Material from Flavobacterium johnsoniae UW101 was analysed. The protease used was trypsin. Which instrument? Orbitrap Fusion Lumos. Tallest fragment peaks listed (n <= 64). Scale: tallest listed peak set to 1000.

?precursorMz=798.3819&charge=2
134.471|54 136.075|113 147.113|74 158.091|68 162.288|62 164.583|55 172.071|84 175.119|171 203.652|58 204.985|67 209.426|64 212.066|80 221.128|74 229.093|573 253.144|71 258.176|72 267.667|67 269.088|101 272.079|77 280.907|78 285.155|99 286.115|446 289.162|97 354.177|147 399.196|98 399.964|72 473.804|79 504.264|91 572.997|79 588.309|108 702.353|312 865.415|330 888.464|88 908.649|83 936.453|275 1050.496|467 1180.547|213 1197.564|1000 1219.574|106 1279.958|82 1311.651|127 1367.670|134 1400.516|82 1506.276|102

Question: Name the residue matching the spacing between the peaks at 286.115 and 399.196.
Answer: They sit 113.081 apart, and that matches leucine or isoleucine (L/I) (residue mass 113.084).

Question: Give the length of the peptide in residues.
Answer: The peptide is 14 residues long.

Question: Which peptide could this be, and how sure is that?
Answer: NNGIFNAYNAVENR
Chance of being right: 99%
Next best: none

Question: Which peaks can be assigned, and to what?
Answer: 136.075 imm(Y), 158.091 y1-NH3, 172.071 internal-NG, 175.119 y1, 212.066 b2-NH3, 229.093 b2, 269.088 b3-NH3, 285.155 internal-NGI, 286.115 b3, 289.162 y2, 399.196 b4, 588.309 y5, 702.353 y6, 865.415 y7, 936.453 y8, 1050.496 y9, 1180.547 y10-NH3, 1197.564 y10, 1367.670 y12

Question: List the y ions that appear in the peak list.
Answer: y1, y2, y5, y6, y7, y8, y9, y10 and y12.

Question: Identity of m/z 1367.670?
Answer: At m/z 1367.670: y12, corresponding to the last 12 residues (GIFNAYNAVENR), charge 1+.

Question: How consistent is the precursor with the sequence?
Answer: The m/z calculates to 798.3817, so the error is +0.3 ppm.